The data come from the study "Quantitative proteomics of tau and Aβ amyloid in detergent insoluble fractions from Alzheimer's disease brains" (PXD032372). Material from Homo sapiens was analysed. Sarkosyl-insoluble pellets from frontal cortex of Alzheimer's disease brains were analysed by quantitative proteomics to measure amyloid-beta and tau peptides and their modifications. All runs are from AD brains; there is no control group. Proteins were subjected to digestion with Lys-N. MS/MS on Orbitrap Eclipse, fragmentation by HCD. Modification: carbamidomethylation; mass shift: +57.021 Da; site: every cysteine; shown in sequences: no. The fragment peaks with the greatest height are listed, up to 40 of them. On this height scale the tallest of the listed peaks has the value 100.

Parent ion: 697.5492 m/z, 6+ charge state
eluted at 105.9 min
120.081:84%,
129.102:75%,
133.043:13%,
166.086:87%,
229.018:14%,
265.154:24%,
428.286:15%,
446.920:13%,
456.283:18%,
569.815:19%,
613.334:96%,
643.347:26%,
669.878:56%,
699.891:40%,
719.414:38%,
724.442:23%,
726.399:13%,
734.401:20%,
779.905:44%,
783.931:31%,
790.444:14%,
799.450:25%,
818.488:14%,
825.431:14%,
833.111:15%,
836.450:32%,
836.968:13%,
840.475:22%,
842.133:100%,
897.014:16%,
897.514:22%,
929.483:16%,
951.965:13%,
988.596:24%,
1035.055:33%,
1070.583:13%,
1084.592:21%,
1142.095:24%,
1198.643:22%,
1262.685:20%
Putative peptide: KAGTQIENIDEDFRDGLKLMLLLEVISGERLPKPERG
Match confidence: possible, 60%
Precursor neutral mass: 4179.252 Da
Annotated peaks: y10 2+ (569.815); y11 2+ (613.334); y12 2+ (669.878); y12 3+ (446.920); y13 2+ (719.414); y14 2+ (783.931); y15 2+ (840.475); y16 2+ (897.014); b17 2+ (951.965); b3-H2O 2+ (120.081); y16 2+ M+1 (897.514)